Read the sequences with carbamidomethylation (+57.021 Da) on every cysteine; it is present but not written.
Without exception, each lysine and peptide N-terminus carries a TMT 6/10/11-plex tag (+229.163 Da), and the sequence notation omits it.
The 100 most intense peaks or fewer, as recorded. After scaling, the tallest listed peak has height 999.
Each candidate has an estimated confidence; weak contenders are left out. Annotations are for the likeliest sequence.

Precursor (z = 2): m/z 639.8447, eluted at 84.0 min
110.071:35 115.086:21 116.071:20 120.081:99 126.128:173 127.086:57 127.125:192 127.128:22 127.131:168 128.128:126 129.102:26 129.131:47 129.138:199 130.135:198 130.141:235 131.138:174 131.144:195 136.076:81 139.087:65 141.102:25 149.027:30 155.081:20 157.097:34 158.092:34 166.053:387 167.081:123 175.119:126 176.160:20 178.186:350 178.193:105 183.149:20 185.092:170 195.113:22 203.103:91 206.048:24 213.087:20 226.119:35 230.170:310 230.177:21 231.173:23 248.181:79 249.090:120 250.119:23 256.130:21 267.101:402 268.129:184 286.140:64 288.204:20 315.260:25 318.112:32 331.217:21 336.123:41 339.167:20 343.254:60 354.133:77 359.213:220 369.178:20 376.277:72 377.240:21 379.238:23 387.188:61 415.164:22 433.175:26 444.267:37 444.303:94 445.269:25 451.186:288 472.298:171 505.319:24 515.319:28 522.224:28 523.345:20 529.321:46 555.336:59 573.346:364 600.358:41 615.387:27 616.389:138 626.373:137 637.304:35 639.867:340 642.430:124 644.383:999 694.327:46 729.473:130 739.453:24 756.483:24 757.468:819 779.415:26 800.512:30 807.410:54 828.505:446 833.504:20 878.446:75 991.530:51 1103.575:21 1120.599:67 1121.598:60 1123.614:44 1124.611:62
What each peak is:
  126.128 tag reporter
  127.125 tag reporter
  127.128 tag reporter
  127.131 tag reporter
  128.128 tag reporter
  129.131 tag reporter
  129.138 tag reporter
  130.135 tag reporter
  130.141 tag reporter
  131.138 tag reporter
  131.144 tag reporter
  157.097 internal PS-CO
  166.053 y1+
  167.081 internal PS-H2O
  185.092 internal PS
  203.103 y2-CH4SO+
  230.170 tag ion
  231.173 tag ion isotope
  249.090 y2-H2O+
  256.130 internal APS
  267.101 y2+
  268.129 internal PST-H2O
  286.140 internal PST
  331.217 a1+
  336.123 y3-H2O+
  354.133 y3+
  359.213 b1+
  387.188 y4-CH4SO+
  433.175 y4-H2O+
  444.303 a2+
  451.186 y4+
  472.298 b2+
  522.224 y5+
  555.336 b3-H2O+
  573.346 b3+
  616.389 a4+
  626.373 b4-H2O+
  644.383 b4+
  729.473 a5+
  739.453 b5-H2O+
  757.468 b5+
  800.512 a6+
  828.505 b6+
Suggested sequence: EITALAPSTM(ox), firm, 99%
Precursor mass error: +0.7 ppm
Matched intensity: 72%
Bond coverage: 9 of 9
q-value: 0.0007
Measured neutral mass: 1277.675 Da
Cleavage: one end was not made by the enzyme
Order not fixed by the main ion series: none

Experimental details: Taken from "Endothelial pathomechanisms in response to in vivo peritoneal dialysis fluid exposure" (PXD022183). The sample originates from Homo sapiens. Micro-dissected arteriolar rings lysed in urea/thiourea/CHAPS buffer, FASP tryptic digestion, TMT 10-plex labelling, pooled, high-pH reverse-phase offline fractionation, low-pH nano-LC-MS/MS with data-dependent top-15 HCD on Orbitrap. Proteins were subjected to digestion with trypsin. How were the spectra acquired? On Q Exactive, using HCD.